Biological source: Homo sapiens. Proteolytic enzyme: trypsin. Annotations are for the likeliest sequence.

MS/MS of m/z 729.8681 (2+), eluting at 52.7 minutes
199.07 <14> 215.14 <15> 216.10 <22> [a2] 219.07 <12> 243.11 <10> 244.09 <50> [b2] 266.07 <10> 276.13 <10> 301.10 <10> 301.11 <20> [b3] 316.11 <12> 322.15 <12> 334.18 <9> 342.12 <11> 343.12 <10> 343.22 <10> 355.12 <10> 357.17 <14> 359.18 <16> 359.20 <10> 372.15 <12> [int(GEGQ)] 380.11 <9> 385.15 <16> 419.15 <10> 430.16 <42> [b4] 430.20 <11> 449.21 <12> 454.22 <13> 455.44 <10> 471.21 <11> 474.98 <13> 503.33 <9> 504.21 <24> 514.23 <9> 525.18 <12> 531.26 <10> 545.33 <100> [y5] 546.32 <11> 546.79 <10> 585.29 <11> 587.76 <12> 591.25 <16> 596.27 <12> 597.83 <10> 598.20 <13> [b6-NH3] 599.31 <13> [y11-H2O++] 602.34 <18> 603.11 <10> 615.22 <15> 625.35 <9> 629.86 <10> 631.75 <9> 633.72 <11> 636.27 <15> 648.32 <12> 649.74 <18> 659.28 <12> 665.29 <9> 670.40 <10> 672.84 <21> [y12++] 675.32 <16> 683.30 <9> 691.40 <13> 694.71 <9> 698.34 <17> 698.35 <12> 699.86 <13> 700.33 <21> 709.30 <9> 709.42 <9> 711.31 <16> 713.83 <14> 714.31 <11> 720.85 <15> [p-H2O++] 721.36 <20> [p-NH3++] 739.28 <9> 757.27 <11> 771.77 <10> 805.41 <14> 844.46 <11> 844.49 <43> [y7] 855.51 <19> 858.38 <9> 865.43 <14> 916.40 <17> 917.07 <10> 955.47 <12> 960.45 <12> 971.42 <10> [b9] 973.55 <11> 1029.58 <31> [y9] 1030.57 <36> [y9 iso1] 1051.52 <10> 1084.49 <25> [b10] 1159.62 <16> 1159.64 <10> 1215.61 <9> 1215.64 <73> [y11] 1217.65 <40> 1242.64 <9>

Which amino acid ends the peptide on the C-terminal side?
K (lysine).

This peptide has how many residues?
Length: 13 residues.

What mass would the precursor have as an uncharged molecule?
First m/z − 1.00728, then × 2: 1457.722 Da.

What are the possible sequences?
(cam)-GEGEGQIWGLVEK (prob. 90%)

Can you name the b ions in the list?
b2, b3, b4, b9 and b10.